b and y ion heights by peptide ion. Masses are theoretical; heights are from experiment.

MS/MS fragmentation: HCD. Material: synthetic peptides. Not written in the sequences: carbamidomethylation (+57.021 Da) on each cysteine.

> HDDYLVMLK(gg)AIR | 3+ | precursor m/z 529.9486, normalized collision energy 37
BEGIN PEAKS
175.119 32.0 [y1+]
253.093 18.0 [b2+]
288.203 14.0 [y2+]
357.735 5.0 [y5++]
359.240 41.0 [y3+]
368.120 28.0 [b3+]
529.331 28.0 [y8++]
531.183 82.0 [b4+]
601.378 91.0 [y4+]
644.267 100.0 [b5+]
714.462 80.0 [y5+]
743.336 60.0 [b6+]
845.503 86.0 [y6+]
874.376 12.0 [b7+]
944.571 20.0 [y7+]
987.460 5.0 [b8+]
END PEAKS

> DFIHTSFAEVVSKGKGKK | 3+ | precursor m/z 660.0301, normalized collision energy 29
BEGIN PEAKS
147.113 60.0 [y1+]
263.103 47.0 [b2+]
275.208 10.0 [y2+]
323.224 7.0 [y6++]
332.229 10.0 [y3+]
366.740 17.0 [y7++]
376.187 7.0 [b3+]
416.274 21.0 [y8++]
460.219 6.0 [b8++]
465.808 22.0 [y9++]
513.246 31.0 [b4+]
517.346 32.0 [y5+]
614.293 11.0 [b5+]
645.441 17.0 [y6+]
682.898 37.0 [y13++]
701.325 9.0 [b6+]
732.473 53.0 [y7+]
733.422 60.0 [y14++]
801.952 100.0 [y15++]
831.541 37.0 [y8+]
858.494 13.0 [y16++]
916.489 20.0 [b17++]
919.431 22.0 [b8+]
930.609 8.0 [y9+]
1048.473 39.0 [b9+]
1059.652 9.0 [y10+]
1147.542 12.0 [b10+]
1246.610 7.0 [b11+]
END PEAKS

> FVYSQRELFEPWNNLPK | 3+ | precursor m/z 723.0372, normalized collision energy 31
BEGIN PEAKS
147.113 10.1 [y1+]
244.166 60.7 [y2+]
247.144 39.3 [b2+]
357.250 4.5 [y3+]
434.737 33.7 [y7++]
471.293 3.4 [y4+]
585.336 15.7 [y5+]
625.298 21.4 [b5+]
771.415 15.7 [y6+]
868.468 69.7 [y7+]
879.452 27.0 [y14++]
910.442 7.9 [b7+]
960.984 100.0 [y15++]
997.510 10.1 [y8+]
1010.518 7.9 [y16++]
1010.999 11.2 [b16++]
1023.526 15.7 [b8+]
1144.579 4.5 [y9+]
1170.594 4.5 [b9+]
1299.637 18.0 [b10+]
END PEAKS

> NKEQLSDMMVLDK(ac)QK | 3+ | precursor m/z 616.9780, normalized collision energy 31
BEGIN PEAKS
147.113 12.0 [y1+]
243.145 3.0 [b2+]
275.171 9.0 [y2+]
337.198 4.0 [y5++]
372.188 2.0 [b3+]
408.198 7.0 [b7++]
445.277 23.0 [y3+]
500.246 4.0 [b4+]
560.304 65.0 [y4+]
613.330 8.0 [b5+]
673.388 100.0 [y5+]
700.362 3.0 [b6+]
772.456 61.0 [y6+]
815.389 43.0 [b7+]
903.497 21.0 [y7+]
946.430 35.0 [b8+]
1077.470 19.0 [b9+]
1149.564 4.0 [y9+]
1176.539 3.0 [b10+]
END PEAKS

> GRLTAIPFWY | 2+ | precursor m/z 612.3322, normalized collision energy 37
BEGIN PEAKS
182.081 12.0 [y1+]
214.130 4.0 [b2+]
306.695 1.0 [b6++]
327.214 2.0 [b3+]
355.221 5.0 [b7++]
368.160 20.0 [y2+]
428.262 3.0 [b4+]
499.299 56.0 [b5+]
521.795 5.0 [b9++]
612.282 4.0 [y4+]
612.383 100.0 [b6+]
709.436 6.0 [b7+]
856.504 84.0 [b8+]
1042.583 5.0 [b9+]
END PEAKS

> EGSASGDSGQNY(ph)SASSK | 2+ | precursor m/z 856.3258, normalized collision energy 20
BEGIN PEAKS
147.113 12.0 [y1+]
234.145 33.0 [y2+]
274.103 3.0 [b3+]
321.177 58.0 [y3+]
345.140 18.0 [b4+]
392.214 23.0 [y4+]
432.173 24.0 [b5+]
479.246 72.0 [y5+]
489.194 4.0 [b6+]
604.221 44.0 [b7+]
640.743 11.0 [y12++]
684.259 97.0 [y13++]
691.253 21.0 [b8+]
719.778 60.0 [y14++]
722.276 29.0 [y6+]
748.274 9.0 [b9+]
763.294 55.0 [y15++]
791.805 9.0 [y16++]
836.319 56.0 [y7+]
876.333 15.0 [b10+]
964.377 11.0 [y8+]
990.376 8.0 [b11+]
1021.399 69.0 [y9+]
1108.431 100.0 [y10+]
1223.458 26.0 [y11+]
1233.406 21.0 [b12+]
1280.479 79.0 [y12+]
1320.438 4.0 [b13+]
1367.511 49.0 [y13+]
1391.475 12.0 [b14+]
1478.507 9.0 [b15+]
END PEAKS